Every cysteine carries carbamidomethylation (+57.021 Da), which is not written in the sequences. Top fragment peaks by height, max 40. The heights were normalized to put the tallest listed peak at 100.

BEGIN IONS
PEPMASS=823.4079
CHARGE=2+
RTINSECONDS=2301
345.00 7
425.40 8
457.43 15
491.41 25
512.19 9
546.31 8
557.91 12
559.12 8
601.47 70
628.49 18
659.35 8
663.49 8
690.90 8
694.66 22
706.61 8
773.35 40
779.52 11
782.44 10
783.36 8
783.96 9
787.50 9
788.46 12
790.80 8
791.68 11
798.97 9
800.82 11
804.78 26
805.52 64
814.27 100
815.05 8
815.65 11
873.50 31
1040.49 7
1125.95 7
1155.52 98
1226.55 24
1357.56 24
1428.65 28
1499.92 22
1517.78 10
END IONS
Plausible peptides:
#1 [-17.0265]-QAFDTARPGLDAMAAK (0.99)
Monoisotopic mass: 1644.7930 Da
Precursor error: +5.0 ppm
Explained intensity: 56%
Cleavages seen: 8 of 15
Source protein: L-threonate dehydrogenase (pRL120616, Q1M3J8)
Residues: 152-167
Precursor neutral mass: 1644.801 Da
Order not shown by the fragments: Q1-D4, A6-R7, P8-L10, A15-K16
Labelled peaks:
ion	m/z
y5	491.41
b5	546.31
y12^2	601.47
b7	773.35
p-18^2	814.27
y9	873.50
b10	1040.49
b11	1155.52
b12	1226.55
b13	1357.56
b14	1428.65
y15-17	1517.78

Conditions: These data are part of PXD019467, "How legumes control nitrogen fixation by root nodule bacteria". The biological source of the sample is Rhizobium johnstonii 3841. Bacteroids (Percoll-purified from pea nodules) mixed 1:1 by protein with 15N-labelled AMS-succinate cultures; methanol-chloroform precipitation, SDS-PAGE, 12-15 gel slices, in-gel trypsin digestion; nanoAcquity C18 nanoLC, LTQ-Orbitrap, top-5 CID data-dependent. Sample conditions: strain: 3841; material: bacterial cells (nodule bacteroids mixed with free-living cells); mix: unlabelled pea nodule bacteroids vs 15N-labelled free-living cells (AMS with succinate). The digest was prepared with trypsin. Spectra were recorded on LTQ Orbitrap using CID fragmentation. Fragment m/z values are accurate only to about 0.5.